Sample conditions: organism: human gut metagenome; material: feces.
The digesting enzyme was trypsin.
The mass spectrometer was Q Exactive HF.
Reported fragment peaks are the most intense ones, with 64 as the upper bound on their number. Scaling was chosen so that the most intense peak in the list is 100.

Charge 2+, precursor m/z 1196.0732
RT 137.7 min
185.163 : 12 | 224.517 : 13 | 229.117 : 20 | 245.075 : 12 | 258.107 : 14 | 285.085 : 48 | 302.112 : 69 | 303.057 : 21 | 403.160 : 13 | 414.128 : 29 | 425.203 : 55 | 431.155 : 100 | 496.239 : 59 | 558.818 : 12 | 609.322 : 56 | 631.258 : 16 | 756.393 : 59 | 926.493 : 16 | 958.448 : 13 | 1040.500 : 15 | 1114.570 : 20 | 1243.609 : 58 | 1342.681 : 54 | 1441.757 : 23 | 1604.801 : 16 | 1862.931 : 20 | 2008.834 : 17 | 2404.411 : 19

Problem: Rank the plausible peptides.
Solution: {"WDEVGAEYVVESTGLFLAYDK": "99%"}

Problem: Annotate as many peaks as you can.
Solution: int. EV 229.12 | int. DE 245.08 | int. GAE 258.11 | b2 302.11 | a3 403.16 | y3 425.20 | b3 431.16 | y4 496.24 | y5 609.32 | y6 756.39 | y8 926.49 | y10 1114.57 | y11 1243.61 | y12 1342.68 | y13 1441.76 | y14 1604.80

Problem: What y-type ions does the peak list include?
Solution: y3, y4, y5, y6, y8, y10, y11, y12, y13 and y14.

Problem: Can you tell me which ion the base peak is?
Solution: What appears at m/z 431.155 is b3, namely the first 3 residues (WDE), charge 1+.